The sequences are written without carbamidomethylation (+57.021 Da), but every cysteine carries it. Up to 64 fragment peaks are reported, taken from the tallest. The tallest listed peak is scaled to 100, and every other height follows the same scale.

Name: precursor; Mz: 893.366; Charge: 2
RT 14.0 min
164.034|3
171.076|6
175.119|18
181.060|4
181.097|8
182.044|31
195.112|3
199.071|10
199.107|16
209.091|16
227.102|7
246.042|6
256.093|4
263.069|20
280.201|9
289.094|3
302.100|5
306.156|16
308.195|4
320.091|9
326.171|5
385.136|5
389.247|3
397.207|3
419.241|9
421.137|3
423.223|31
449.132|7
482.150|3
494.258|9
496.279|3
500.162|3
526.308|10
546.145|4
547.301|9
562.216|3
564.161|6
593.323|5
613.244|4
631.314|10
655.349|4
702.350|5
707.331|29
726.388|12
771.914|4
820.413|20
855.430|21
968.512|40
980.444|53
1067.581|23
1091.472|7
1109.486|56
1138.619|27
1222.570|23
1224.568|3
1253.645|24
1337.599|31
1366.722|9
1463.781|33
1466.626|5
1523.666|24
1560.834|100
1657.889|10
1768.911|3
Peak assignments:
m/z 175.119: y1 +R
m/z 306.156: y2 +M
m/z 419.241: y3 +I
m/z 547.301: y4 +Q
m/z 707.331: y5 +C
m/z 820.413: y6 +L
m/z 980.444: y7 +C
m/z 1109.486: y8 +E
m/z 1222.570: y9 +L
m/z 1337.599: y10 +D
m/z 1523.666: y12 +GE
m/z 263.069: b2 +DM[+15.9949]
m/z 320.091: b3 +G
m/z 449.132: b4 +E
m/z 564.161: b5 +D
m/z 1091.472: y8-H2O
m/z 199.071: b2-CH4SO
m/z 256.093: b3-CH4SO
m/z 385.136: b4-CH4SO
m/z 500.162: b5-CH4SO
m/z 546.145: b5-H2O
m/z 613.244: b6-CH4SO
m/z 421.137: a4
Proposed peptides:
1. DM[+15.9949]GEDLECLCQIMR | 99%
Modifications: oxidation on M2; Calculated mass: 1784.7202 Da; Observed mass: 1784.717 Da; Order not shown by the fragments: D1-M2

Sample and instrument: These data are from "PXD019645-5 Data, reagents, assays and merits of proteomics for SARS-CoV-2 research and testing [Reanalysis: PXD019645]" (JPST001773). Cleavage enzyme: trypsin. Spectrometer: Orbitrap Fusion Lumos.